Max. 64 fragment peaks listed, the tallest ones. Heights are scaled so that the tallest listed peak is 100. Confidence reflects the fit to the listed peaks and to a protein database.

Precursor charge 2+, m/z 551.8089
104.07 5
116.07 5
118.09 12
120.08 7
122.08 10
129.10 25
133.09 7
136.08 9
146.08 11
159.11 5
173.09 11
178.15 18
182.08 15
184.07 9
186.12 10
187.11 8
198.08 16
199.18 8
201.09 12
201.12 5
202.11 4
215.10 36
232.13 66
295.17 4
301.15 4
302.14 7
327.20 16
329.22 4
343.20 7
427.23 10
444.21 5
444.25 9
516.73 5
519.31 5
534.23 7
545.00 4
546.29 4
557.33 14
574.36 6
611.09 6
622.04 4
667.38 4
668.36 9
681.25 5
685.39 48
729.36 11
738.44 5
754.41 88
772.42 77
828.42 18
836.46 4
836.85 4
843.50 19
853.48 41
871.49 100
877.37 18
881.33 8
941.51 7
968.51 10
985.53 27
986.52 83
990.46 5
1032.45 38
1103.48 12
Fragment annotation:
118.09 → y1
232.13 → y2
546.29 → y5
329.22 → b3
444.25 → b4
557.33 → b5
685.39 → b6
343.20 → b6(2+)
772.42 → b7
871.49 → b8
985.53 → b9
215.10 → y2-NH3
667.38 → b6-H2O
668.36 → b6-NH3
754.41 → b7-H2O
853.48 → b8-H2O
968.51 → b9-NH3
843.50 → a8
159.11 → internal SV-CO
187.11 → internal SV
201.12 → internal LS
301.15 → internal SVN
444.21 → internal SDLQ
Suggested sequence: KLSDLQSVNV
Match confidence: very strong, 99%
Next best: n/a
Modifications: none; Mass error: +0.2 ppm; Protein match: Nischarin (NISCH, Q9Y2I1); Species: Homo sapiens

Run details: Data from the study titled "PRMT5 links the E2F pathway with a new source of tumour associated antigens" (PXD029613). Species: Homo sapiens. Experimental condition: strain: HCT116; material: colon cancer cells. Digestion protocol: none (no protease). Which instrument? Orbitrap Fusion Lumos.